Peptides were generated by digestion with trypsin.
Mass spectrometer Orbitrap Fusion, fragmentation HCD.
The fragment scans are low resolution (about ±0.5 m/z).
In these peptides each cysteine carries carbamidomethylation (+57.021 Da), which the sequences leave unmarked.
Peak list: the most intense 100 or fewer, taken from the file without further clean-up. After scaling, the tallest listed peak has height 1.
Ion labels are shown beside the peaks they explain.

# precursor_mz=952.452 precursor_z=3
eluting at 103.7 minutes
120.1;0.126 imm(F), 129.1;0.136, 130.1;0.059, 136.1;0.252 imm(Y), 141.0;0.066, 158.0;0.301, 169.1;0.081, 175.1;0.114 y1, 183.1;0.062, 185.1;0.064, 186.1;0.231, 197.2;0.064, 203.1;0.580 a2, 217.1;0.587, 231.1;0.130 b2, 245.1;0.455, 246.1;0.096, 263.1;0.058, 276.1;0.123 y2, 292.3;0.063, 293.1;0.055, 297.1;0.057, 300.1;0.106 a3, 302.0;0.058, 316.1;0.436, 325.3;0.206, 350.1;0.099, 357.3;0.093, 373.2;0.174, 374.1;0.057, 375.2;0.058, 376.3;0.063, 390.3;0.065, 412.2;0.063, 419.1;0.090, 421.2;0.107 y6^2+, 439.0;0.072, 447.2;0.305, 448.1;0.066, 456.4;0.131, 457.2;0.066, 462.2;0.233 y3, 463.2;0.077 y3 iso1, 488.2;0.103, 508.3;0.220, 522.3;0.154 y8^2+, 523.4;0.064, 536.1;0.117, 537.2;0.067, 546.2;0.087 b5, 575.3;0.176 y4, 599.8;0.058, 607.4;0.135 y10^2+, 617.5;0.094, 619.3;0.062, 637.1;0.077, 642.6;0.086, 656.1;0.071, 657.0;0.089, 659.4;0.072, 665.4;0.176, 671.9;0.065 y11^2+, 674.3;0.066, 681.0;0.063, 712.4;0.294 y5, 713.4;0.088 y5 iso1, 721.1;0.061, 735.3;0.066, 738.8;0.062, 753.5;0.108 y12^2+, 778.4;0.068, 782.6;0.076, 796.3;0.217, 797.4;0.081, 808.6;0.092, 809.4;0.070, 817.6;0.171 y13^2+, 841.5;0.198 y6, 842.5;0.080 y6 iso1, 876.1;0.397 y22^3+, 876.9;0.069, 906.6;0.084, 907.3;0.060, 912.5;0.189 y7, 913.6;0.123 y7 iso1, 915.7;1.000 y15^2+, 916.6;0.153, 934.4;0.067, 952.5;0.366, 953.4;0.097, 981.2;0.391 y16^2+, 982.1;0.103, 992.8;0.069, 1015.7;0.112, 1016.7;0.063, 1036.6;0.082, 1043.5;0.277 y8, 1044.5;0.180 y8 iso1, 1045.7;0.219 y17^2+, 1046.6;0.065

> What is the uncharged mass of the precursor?
Mass (neutral) 2854.334 Da, computed as (m/z − 1.00728) × 3.

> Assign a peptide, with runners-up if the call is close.
MVPFAGYEMPVQYEGIMAEHLWTR
Chance of being right: 0.99
Other candidates: nothing close